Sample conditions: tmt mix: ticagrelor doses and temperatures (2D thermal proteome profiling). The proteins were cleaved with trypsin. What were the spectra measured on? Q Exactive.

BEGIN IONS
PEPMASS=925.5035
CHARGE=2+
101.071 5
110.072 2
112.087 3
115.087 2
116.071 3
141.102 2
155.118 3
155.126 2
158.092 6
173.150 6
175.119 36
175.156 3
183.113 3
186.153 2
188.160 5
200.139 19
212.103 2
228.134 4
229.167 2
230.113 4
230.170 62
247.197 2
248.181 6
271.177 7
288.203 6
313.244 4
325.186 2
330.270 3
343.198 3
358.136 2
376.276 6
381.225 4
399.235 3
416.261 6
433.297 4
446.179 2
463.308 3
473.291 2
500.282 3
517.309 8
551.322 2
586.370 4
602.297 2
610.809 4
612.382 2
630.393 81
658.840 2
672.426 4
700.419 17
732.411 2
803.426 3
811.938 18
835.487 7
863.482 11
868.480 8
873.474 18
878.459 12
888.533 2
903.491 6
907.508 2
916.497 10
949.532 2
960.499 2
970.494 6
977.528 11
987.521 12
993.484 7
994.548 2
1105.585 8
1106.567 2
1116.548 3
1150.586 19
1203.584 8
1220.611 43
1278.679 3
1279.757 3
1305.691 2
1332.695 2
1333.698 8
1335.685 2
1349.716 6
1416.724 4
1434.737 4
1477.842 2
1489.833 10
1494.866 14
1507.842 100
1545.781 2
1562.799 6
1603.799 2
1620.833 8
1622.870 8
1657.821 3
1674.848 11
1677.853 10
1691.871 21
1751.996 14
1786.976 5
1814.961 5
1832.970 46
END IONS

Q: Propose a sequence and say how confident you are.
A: NIDK(tmt)YNQDLTQIR
Certainty: 99%
Other candidates: -

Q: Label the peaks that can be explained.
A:
  101.07 imm(Q)
  112.09 imm(R-NH3)
  158.09 y1-NH3
  175.12 y1
  200.14 a2
  212.10 TQ-H2O internal
  228.13 b2
  230.11 TQ internal
  230.17 intact tag
  271.18 y2-NH3
  288.20 y2
  325.19 LTQ-H2O internal
  343.20 LTQ internal
  358.14 NQD internal
  399.24 y3-NH3
  416.26 y3
  473.29 DK(tmt) internal
  500.28 y4-NH3
  517.31 y4
  602.30 b8-NH3^2
  610.81 b8^2
  612.38 y5-H2O
  630.39 y5
  658.84 b9-NH3^2
  672.43 a4
  700.42 b4
  803.43 y11-NH3^2
  811.94 y11^2
  835.49 a5
  863.48 b5
  868.48 y12^2
  873.47 y7
  916.50 precursor-H2O^2
  949.53 a6
  960.50 b6-NH3
  970.49 y8-NH3
  977.53 b6
  987.52 y8
  1105.59 b7
  1150.59 y9
  1203.58 b8-NH3
  1220.61 b8
  1305.69 a9
  1333.70 b9
  1416.72 b10-H2O
  1434.74 b10
  1489.83 y10-H2O
  1507.84 y10
  1545.78 b11-NH3
  1562.80 b11
  1622.87 y11

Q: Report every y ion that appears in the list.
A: y1, y2, y3, y4, y5, y7, y8, y9, y10, y11 and y12.

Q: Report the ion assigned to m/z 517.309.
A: Peak at m/z 517.309, assigned y4: the last 4 residues (TQIR), charge 1+.

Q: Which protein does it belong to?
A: Peptide chain release factor 2 (prfB, Q99VM1), residues 9 to 21.